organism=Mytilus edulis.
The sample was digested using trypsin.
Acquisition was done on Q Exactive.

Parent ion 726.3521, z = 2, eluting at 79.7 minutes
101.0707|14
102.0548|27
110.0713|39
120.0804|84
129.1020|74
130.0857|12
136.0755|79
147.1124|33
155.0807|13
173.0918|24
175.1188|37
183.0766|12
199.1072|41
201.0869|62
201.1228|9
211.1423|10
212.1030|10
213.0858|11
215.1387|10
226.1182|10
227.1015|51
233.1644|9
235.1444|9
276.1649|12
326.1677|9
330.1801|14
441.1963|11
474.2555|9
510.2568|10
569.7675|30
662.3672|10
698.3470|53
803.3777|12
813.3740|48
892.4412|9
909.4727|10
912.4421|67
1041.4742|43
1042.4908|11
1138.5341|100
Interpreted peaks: 175.12 y1, 698.35 y6, 813.37 y7, 912.44 y8, 1041.47 y9, 1138.53 y10, 569.77 y10++, 201.09 b2, 183.08 b2-H2O, 102.05 a1, 173.09 a2, 199.11 PE-CO internal, 211.14 LP internal, 227.10 PE internal, 441.20 PEVD internal, 120.08 immonium F
Ranking:
1. EALPEVDSTTSFR - 99%
Modifications: none; Elemental formula: C62H98N16O24; Calculated monoisotopic mass: 1450.6940 Da; Precursor mass error: -3.0 ppm; Backbone bonds with an ion: 7 of 12; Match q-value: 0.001; Protein's organism: Mytilus edulis; Precursor neutral mass: 1450.690 Da; Residues the ladder does not order: E1-A2, S8-F12